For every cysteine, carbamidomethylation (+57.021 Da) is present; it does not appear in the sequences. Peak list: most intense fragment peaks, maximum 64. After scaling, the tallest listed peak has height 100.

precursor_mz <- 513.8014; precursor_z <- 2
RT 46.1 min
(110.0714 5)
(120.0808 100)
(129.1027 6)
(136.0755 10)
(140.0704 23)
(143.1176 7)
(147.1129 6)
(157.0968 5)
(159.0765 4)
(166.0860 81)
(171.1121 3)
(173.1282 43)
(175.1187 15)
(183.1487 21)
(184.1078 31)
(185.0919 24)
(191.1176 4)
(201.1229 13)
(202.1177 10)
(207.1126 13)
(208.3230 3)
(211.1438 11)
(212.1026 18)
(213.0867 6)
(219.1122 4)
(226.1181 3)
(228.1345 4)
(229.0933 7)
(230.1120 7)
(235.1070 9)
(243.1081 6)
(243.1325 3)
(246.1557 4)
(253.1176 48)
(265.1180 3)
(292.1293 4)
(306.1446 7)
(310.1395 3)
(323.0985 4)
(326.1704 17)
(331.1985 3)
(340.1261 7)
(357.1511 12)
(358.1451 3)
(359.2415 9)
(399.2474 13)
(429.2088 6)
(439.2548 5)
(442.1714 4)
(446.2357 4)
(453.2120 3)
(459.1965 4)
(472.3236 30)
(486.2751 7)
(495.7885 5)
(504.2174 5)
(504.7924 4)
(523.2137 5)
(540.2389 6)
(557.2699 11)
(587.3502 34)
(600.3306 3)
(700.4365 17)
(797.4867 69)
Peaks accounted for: 175.1187 y1+; 202.1177 a2+; 212.1026 b2-H2O+; 213.0867 b2-NH3+; 230.1120 b2+; 246.1557 y2+; 310.1395 b3-NH3+; 326.1704 int. PLD; 359.2415 y3+; 399.2474 y7++; 439.2548 int. PLDI; 472.3236 y4+; 504.7924 precursor-H2O++; 587.3502 y5+; 700.4365 y6+; 797.4867 y7+
Ranked matches:
1. QTPLDILAR (99%)
Theoretical neutral mass: 1025.5869 Da; Matched intensity: 30%; Backbone bonds with an ion: 7 of 8; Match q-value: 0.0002; Observed mass: 1025.588 Da; Residues whose order the peaks leave open: Q1-T2

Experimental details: Proteins were cut into peptides with trypsin. Instrument: Q Exactive; fragmentation: HCD.